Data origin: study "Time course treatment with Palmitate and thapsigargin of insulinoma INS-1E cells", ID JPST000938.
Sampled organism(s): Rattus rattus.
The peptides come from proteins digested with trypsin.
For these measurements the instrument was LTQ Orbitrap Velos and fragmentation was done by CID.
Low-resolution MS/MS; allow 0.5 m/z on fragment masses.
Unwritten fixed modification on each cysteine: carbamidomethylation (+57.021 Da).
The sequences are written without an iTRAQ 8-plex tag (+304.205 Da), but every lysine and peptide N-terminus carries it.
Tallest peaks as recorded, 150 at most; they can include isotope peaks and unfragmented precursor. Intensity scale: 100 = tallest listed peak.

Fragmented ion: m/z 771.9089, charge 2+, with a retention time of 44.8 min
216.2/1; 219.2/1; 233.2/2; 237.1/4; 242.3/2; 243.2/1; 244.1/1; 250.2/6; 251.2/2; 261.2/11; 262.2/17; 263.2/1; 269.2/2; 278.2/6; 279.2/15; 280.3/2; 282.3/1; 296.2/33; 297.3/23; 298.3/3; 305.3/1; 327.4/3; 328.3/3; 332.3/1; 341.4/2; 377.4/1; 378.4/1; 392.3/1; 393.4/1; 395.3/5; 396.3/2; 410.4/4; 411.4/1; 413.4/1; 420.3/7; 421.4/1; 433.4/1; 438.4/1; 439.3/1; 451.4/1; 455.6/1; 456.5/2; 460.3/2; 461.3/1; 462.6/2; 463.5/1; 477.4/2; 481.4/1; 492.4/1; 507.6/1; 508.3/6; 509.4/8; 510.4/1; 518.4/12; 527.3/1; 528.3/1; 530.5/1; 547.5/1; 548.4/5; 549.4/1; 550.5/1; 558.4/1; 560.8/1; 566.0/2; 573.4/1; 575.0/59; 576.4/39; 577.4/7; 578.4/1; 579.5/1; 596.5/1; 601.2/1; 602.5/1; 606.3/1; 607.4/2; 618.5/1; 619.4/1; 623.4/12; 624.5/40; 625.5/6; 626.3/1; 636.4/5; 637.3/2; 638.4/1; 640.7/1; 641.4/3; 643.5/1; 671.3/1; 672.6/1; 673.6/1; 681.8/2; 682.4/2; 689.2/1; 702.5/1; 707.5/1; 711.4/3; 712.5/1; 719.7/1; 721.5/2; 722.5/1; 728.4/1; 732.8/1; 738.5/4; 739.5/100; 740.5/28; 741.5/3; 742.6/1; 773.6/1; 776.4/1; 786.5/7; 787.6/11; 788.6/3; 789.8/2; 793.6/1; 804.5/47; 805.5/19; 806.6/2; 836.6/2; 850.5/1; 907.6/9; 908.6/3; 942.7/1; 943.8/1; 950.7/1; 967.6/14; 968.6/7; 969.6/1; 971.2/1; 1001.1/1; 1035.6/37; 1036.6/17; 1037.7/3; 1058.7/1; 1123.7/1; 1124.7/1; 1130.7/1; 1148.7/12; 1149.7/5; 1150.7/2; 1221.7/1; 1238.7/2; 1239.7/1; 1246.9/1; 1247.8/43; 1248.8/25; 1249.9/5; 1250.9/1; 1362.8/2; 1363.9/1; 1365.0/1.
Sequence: DGVYPAQLVNY (99%)
Chemical formula: C64[13C]7H107N16[15N]O21; Calculated monoisotopic mass: 1541.8033 Da; Error: -0.0 ppm; Intensity explained: 61%; From protein: Huntingtin-interacting protein 1-related protein (Hip1r, Q99PW9); Neutral mass: 1541.803 Da; Order not shown by the fragments: N10-Y11
Annotation:
m/z 278.2: y2-H2O
m/z 279.2: y2-NH3
m/z 296.2: y2
m/z 395.3: y3
m/z 420.3: b1
m/z 421.4: b1 iso1
m/z 460.3: b2-NH3
m/z 461.3: b2-NH3 iso1
m/z 477.4: b2
m/z 508.3: y4
m/z 548.4: a3
m/z 576.4: b3
m/z 577.4: b3 iso1
m/z 636.4: y5
m/z 637.3: y5 iso1
m/z 721.5: b4-H2O
m/z 722.5: b4-H2O iso1
m/z 739.5: b4
m/z 740.5: b4 iso1
m/z 786.5: y7-H2O
m/z 787.6: y7-NH3
m/z 788.6: y7-NH3 iso1
m/z 804.5: y7
m/z 805.5: y7 iso1
m/z 836.6: b5
m/z 907.6: b6
m/z 908.6: b6 iso1
m/z 967.6: y8
m/z 968.6: y8 iso1
m/z 1035.6: b7
m/z 1036.6: b7 iso1
m/z 1148.7: b8
m/z 1149.7: b8 iso1
m/z 1247.8: b9
m/z 1248.8: b9 iso1